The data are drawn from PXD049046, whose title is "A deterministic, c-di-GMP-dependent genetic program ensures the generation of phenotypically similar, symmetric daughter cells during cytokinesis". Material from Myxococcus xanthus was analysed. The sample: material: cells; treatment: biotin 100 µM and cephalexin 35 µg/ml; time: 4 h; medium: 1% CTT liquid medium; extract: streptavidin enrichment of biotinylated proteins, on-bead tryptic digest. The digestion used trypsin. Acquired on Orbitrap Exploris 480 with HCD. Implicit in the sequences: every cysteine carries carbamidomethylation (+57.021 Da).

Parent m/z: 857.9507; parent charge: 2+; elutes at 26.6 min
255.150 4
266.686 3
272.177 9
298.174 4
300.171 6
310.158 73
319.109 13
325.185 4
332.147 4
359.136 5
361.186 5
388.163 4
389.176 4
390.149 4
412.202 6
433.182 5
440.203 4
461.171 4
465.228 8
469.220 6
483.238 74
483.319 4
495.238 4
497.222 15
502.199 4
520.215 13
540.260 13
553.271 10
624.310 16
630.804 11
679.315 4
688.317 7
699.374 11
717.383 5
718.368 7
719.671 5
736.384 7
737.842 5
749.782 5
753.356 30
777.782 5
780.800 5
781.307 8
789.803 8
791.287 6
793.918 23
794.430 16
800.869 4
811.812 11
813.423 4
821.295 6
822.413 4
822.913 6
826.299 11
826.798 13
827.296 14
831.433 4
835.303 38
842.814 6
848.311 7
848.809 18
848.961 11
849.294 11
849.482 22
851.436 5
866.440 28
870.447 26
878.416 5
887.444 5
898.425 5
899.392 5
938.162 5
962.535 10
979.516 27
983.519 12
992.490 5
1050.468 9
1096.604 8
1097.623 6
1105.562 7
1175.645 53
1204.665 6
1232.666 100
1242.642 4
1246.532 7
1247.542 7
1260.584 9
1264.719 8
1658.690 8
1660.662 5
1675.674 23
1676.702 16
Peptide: AGK(bio)GPVLLEANTYR
Certainty: 0.90
Modifications: biotinylation on K3 | Chemical formula: C76H123N21O22S | Error: -0.2 ppm | Bond coverage: 8 of 13 | Protein: Pyruvate dehydrogenase E1 component subunit alpha (pdhA, A0AAE6FZ56) | Protein positions: 244-257 | Protein's organism: Myxococcus xanthus | Neutral mass: 1713.887 Da
Fragment ions:
* 412.20 = GK(bio) internal
* 465.23 = b3-H2O
* 469.22 = GK(bio)G internal
* 483.24 = b3
* 540.26 = b4
* 553.27 = y4
* 624.31 = y5
* 718.37 = b6-H2O
* 736.38 = b6
* 753.36 = y6
* 793.92 = y12++
* 813.42 = y13-H2O++
* 848.96 = prec-H2O++
* 849.48 = b7
* 866.44 = y7
* 962.54 = b8
* 979.52 = y8
* 1175.65 = y10
* 1232.67 = y11